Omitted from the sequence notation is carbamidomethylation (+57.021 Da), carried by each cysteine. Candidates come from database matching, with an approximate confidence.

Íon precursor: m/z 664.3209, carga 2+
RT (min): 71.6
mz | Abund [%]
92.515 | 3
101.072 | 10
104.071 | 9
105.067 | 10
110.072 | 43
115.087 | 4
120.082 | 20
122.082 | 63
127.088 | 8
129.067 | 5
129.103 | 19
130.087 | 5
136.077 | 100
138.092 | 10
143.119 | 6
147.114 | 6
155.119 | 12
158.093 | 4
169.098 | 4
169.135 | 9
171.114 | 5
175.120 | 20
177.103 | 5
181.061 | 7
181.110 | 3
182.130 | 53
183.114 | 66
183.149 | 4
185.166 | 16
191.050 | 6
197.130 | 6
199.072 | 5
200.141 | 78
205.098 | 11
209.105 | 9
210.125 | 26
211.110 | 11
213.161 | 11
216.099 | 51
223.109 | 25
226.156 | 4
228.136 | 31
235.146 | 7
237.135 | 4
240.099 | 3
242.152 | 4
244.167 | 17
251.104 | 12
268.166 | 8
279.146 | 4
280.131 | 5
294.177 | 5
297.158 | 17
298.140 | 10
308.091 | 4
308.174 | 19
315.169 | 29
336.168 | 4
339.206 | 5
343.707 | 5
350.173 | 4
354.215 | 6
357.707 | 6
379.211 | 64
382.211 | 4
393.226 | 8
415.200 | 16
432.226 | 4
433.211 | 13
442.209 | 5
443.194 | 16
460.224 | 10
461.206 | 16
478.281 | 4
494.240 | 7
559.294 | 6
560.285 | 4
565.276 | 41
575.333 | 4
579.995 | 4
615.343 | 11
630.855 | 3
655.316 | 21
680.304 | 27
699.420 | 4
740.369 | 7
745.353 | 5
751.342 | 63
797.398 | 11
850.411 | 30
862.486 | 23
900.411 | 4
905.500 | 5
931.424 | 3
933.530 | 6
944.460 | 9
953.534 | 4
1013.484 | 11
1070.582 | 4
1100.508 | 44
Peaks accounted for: 175.120 [y1 +R]; 379.211 [y3 +GF]; 494.240 [y4 +N[Deamidated]]; 565.276 [y5 +A]; 680.304 [y6 +D]; 751.342 [y7 +A]; 850.411 [y8 +V]; 1013.484 [y9 +Y]; 1100.508 [y10 +S]; 228.136 [b2 +QV]; 315.169 [b3 +S]; 158.093 [y1-NH3]; 210.125 [b2-H2O]; 211.110 [b2-NH3]; 297.158 [b3-H2O]; 298.140 [b3-NH3]; 460.224 [b4-H2O]; 461.206 [b4-NH3]; 559.294 [b5-H2O]; 745.353 [b7-H2O]; 931.424 [b9-H2O]; 101.072 [a1]; 200.141 [a2]; 655.316 [p-H2O(2+)]; 143.119 [internal VA-CO]; 171.114 [internal VA]; 177.103 [internal GF-CO]; 205.098 [internal GF]; 223.109 [internal SY-CO]; 251.104 [internal SY]; 350.173 [internal VSY]; 120.082 [immonium F]; 136.077 [immonium Y]
Top candidate: QVSYVADAN[Deamidated]GFR - 0.99
PTMs: deamidation on N9 | Molecular formula: C58H86N16O20 | Monoisotopic mass: 1326.6204 Da | Share of listed intensity explained: 51% | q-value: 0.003 | Source protein: Cuticle protein, putative (IscW_ISCW016957, B7PBS1) | Residues: 110-121 | Taxon: Ixodes scapularis | Neutral mass: 1326.627 Da | Residues whose order the peaks leave open: Q1-V2, G10-F11

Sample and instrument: The study covers Ixodes scapularis and Oryctolagus cuniculus. The study identifies proteins forming the inner core layer of Ixodes scapularis attachment cement, aiming to find targets whose disruption would prevent tick feeding. Cement was isolated by laser-capture microdissection from cryosections of rabbit skin biopsies at sites where adult female ticks had been attached for 6 h or 24 h, and proteins were identified by LC-MS/MS, with unfed tick mouthparts used for comparison. Experimental condition: extract: urea protein extract, trypsin digest. Proteins were cut into peptides with trypsin. MS instrument: Q Exactive HF.